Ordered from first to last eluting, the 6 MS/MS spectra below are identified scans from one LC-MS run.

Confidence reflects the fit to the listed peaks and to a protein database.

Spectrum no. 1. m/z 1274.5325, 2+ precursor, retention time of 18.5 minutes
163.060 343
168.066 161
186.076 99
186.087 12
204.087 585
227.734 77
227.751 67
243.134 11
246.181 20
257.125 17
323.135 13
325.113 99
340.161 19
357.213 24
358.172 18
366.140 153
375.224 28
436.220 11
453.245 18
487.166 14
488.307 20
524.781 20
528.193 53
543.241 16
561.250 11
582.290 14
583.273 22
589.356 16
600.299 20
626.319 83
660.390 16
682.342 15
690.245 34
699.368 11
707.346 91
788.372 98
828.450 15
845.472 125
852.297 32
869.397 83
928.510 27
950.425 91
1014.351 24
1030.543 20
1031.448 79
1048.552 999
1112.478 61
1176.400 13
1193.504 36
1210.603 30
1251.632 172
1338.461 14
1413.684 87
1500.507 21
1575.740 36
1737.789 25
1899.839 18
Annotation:
mz,ion
168.066,HexNAc-2H2O oxonium
186.076,HexNAc-H2O oxonium
186.087,b2
204.087,HexNAc oxonium
243.134,IE internal
246.181,y2
257.125,b3
340.161,b4-18
357.213,y3-18
358.172,b4
366.140,HexHexNAc oxonium
375.224,y3
453.245,b5-18
488.307,y4
524.781,Y1^2
528.193,Hex2HexNAc oxonium
582.290,b6-18
583.273,b6-17
589.356,y5
600.299,b6
626.319,Y2^2
660.390,y6
682.342,b7-17
699.368,b7
707.346,Y3^2
788.372,Y4^2
845.472,Y0
869.397,Y5^2
1048.552,Y1
1251.632,Y2
1413.684,Y3
1575.740,Y4
1737.789,Y5
Possible identities:
  AN(HexNAc2Hex8)ATIEVK	probable, 90%
Calculated mass: 2547.0468 Da
Intensity explained: 73%
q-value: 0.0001
Residues the ladder does not order: A1-N2

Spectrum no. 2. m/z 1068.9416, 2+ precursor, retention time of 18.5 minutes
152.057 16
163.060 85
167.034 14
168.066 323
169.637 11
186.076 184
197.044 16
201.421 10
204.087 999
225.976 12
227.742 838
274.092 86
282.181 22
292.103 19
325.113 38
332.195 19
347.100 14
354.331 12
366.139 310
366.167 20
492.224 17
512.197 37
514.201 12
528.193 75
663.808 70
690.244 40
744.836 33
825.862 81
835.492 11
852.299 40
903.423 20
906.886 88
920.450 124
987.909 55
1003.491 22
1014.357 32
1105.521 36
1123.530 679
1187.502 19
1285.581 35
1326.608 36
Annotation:
mz,ion
168.066,HexNAc-2H2O oxonium
186.076,HexNAc-H2O oxonium
204.087,HexNAc oxonium
282.181,b3-18
332.195,y3
366.139,HexHexNAc oxonium
492.224,y4
528.193,Hex2HexNAc oxonium
663.808,Y2^2
744.836,Y3^2
825.862,Y4^2
906.886,Y5^2
920.450,Y0
1123.530,Y1
1326.608,Y2
Possible identities:
  LSVEC(cam)ANK carrying about 1216 Da of N-glycan of unsettled composition	probable, 90%

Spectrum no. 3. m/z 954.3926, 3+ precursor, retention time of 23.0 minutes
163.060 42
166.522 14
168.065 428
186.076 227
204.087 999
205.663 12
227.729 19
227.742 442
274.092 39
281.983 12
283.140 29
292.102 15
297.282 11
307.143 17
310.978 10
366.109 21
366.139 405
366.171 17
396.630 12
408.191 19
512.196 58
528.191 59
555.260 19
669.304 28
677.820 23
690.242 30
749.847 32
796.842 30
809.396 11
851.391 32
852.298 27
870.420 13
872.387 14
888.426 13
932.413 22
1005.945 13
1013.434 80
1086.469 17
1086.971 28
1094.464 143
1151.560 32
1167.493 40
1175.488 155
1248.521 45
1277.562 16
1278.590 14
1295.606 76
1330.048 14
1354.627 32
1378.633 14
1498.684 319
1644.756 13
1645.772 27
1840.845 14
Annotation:
mz,ion
168.065,HexNAc-2H2O oxonium
186.076,HexNAc-H2O oxonium
204.087,HexNAc oxonium
283.140,PGQ internal
307.143,y2
366.139,HexHexNAc oxonium
408.191,y3
512.196,HexHexNAcFuc oxonium
528.191,Hex2HexNAc oxonium
555.260,y4
669.304,y5
749.847,Y1^2
851.391,Y2^2
870.420,b9-18
888.426,b9
932.413,Y3^2
1013.434,Y4^2
1094.464,Y5^2
1151.560,y10
1295.606,Y0
1498.684,Y1
1644.756,Y1+Fuc
Possible identities:
  GSPGQTVNFTC(cam)K carrying about 1566 Da of N-glycan of unsettled composition	probable, 90%

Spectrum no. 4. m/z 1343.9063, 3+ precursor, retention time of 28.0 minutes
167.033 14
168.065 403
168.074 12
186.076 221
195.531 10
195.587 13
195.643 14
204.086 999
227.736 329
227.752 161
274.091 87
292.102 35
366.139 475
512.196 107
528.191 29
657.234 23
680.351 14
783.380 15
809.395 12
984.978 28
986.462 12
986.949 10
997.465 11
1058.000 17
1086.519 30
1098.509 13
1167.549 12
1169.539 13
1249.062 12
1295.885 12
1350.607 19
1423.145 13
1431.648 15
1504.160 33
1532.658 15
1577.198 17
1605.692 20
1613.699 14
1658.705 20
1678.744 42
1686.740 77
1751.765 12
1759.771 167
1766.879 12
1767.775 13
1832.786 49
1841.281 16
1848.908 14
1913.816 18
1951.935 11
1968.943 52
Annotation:
mz,ion
168.065,HexNAc-2H2O oxonium
186.076,HexNAc-H2O oxonium
204.086,HexNAc oxonium
274.091,NeuAc-H2O oxonium
292.102,NeuAc oxonium
366.139,HexHexNAc oxonium
512.196,HexHexNAcFuc oxonium
528.191,Hex2HexNAc oxonium
657.234,HexHexNAcNeuAc oxonium
680.351,y5
783.380,y14^2
809.395,y6
984.978,Y1^2
997.465,y8
1058.000,Y1+Fuc^2
1086.519,b11
1098.509,y9
1167.549,Y3^2
1169.539,y10
1968.943,Y1
Possible identities:
  ISPGKN(HexNAc5Hex5Fuc1NeuAc1)ATGMEVGWYR via the M+1 peak	probable, 90%
Calculated mass: 4027.6761 Da
Intensity explained: 68%
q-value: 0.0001
Residues the ladder does not order: I1-S2, P3-N6, G9-M10, V12-R16

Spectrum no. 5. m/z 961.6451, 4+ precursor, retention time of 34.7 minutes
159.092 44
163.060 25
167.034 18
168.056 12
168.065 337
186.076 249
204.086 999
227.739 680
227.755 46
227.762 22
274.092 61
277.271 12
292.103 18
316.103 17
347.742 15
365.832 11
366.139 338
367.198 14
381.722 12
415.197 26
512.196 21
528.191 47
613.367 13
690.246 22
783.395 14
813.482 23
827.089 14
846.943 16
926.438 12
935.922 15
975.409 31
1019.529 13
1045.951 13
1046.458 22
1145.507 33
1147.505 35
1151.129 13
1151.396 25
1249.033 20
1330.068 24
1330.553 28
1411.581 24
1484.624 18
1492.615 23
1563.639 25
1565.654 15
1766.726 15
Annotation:
mz,ion
159.092,imm(W)
168.065,HexNAc-2H2O oxonium
186.076,HexNAc-H2O oxonium
204.086,HexNAc oxonium
366.139,HexHexNAc oxonium
367.198,y3
415.197,b3
512.196,HexHexNAcFuc oxonium
528.191,Hex2HexNAc oxonium
975.409,y8
1045.951,Y0^2
1046.458,Y0^2 iso1
1145.507,y10
1147.505,Y1^2
1249.033,Y2^2
1330.068,Y3^2
1563.639,y14
Possible identities:
  LDWLGNC(cam)SGLNDESYGYK plus an N-glycan near 1753 Da; its composition is open	probable, 90%

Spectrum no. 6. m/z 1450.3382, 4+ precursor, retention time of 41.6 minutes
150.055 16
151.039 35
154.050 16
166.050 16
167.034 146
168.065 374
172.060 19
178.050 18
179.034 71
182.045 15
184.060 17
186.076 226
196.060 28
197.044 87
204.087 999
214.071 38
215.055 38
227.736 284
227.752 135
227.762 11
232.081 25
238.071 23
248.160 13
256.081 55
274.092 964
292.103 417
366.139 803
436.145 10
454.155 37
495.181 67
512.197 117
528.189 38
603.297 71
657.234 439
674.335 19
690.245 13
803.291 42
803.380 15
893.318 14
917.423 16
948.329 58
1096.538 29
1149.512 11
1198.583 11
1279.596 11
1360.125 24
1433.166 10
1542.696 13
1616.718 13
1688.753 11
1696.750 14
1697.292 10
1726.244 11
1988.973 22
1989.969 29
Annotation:
mz,ion
168.065,HexNAc-2H2O oxonium
186.076,HexNAc-H2O oxonium
204.087,HexNAc oxonium
248.160,y2
274.092,NeuAc-H2O oxonium
292.103,NeuAc oxonium
366.139,HexHexNAc oxonium
512.197,HexHexNAcFuc oxonium
528.189,Hex2HexNAc oxonium
603.297,y5
657.234,HexHexNAcNeuAc oxonium
674.335,y6
803.380,y7
917.423,y8
1096.538,Y1^2
1149.512,y10
1360.125,Y4^2
1988.973,Y0
1989.969,Y0 iso1
Possible identities:
  AVISLLNETMNEAPEETK, glycosylated (about 3809 Da of glycan, composition uncertain)	probable, 90%

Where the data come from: Proteolytic enzyme: trypsin. For these spectra the fragmentation method was HCD.